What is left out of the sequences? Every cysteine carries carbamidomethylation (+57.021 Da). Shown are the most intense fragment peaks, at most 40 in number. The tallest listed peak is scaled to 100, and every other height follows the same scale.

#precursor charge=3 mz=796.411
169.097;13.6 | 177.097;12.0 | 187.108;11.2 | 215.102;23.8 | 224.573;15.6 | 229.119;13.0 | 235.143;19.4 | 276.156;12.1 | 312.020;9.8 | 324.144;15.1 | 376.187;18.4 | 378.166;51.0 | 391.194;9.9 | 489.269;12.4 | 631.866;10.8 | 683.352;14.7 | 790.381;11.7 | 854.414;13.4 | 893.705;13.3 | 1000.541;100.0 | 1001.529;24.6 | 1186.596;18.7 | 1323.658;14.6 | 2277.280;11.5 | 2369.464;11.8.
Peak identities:
187.108 a_2
215.102 b_2
229.119 DL internal
276.156 y_2
324.144 HW internal
376.187 DLF internal
378.166 b_3
489.269 DLFL internal
790.381 y_7
1000.541 y_9
1186.596 y_10
1323.658 y_11
Rank 1: VDYVDLFLVHWPIAAEKDEK - 0.90
Modified residues: none | Molecular formula: C113H167N25O32 | Matched intensity: 63% | Bonds covered: 7 of 19 | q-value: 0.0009 | Order not fixed by the main ion series: V1-D2, V4-V9, P12-I13, A14-D18, E19-K20

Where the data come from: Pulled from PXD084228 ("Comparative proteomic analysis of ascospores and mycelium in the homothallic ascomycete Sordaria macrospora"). The sample was taken from Sordaria macrospora. The protein sample was treated with trypsin for digestion. Fragmentation by HCD; spectra measured on Q Exactive HF.